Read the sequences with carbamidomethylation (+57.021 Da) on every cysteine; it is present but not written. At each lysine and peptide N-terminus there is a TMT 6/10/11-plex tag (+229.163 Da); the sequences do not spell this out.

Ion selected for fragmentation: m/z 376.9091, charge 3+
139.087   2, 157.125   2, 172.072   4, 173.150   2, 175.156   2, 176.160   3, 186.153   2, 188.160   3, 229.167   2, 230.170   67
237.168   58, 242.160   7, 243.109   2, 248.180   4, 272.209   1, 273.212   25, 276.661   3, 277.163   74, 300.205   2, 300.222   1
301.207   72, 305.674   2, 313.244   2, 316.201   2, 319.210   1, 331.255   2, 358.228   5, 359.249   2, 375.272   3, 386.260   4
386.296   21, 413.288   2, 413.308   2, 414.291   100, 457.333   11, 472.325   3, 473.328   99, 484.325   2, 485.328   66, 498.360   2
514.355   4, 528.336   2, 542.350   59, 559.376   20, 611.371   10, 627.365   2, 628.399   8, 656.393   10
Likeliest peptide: ALAGNPK (0.90)
Elemental formula: C45[13C]8H91N11[15N]2O13
Theoretical neutral mass: 1127.7068 Da
Precursor mass error: -1.2 ppm
Matched intensity: 78%
Peaks accounted for:
414.291: b2
473.328: y2
301.207: b1
230.170: whole tag
485.328: b3
542.350: b4
237.168: y2^2
273.212: a1
386.296: a2
457.333: a3
656.393: b5
628.399: a5
172.072: internal GN
514.355: a4
359.249: y1-NH3
627.365: y4-NH3
243.109: internal AGN

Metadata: Sample source (organism): Homo sapiens. Sample details: material: lung tissue; clinical group: never-smoker lung adenocarcinoma without EGFR or ALK alteration; extract: tryptic peptides, high-pH reversed-phase fraction, global proteome; fraction: 14. Enzyme used for proteolysis: trypsin. Instrument used: Q Exactive. Fragmentation used: HCD.